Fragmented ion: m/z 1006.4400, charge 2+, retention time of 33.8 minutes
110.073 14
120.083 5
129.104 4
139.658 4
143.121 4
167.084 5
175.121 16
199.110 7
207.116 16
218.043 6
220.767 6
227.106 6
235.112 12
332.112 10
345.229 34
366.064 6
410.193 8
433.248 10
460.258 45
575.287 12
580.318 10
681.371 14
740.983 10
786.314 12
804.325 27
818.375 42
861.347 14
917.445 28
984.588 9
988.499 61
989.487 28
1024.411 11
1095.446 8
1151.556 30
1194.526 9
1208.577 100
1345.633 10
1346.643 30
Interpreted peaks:
immonium H 110.073
immonium F 120.083
y(1) 175.121
a(2) 207.116
b(2) 235.112
internal-TDD 332.112
y(3) 345.229
y(4) 460.258
y(5) 575.287
b(7)-18 786.314
b(7) 804.325
y(7) 818.375
b(8) 861.347
y(8) 917.445
b(9) 1024.411
b(10) 1095.446
y(10) 1151.556
b(11) 1194.526
y(11) 1208.577
y(12) 1345.633
Proposed peptide: SFTDDTHGYAVNEDDVAR
P(correct): 99%
Close rivals: -
Formula: C84H122N24O34 | Theoretical neutral mass: 2010.8555 Da | Error: +4.9 ppm | From protein: Probable serine carboxypeptidase CPVL (CPVL, Q9H3G5) | Organism: Homo sapiens

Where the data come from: The sample was prepared from Homo sapiens. The fragments were produced by HCD.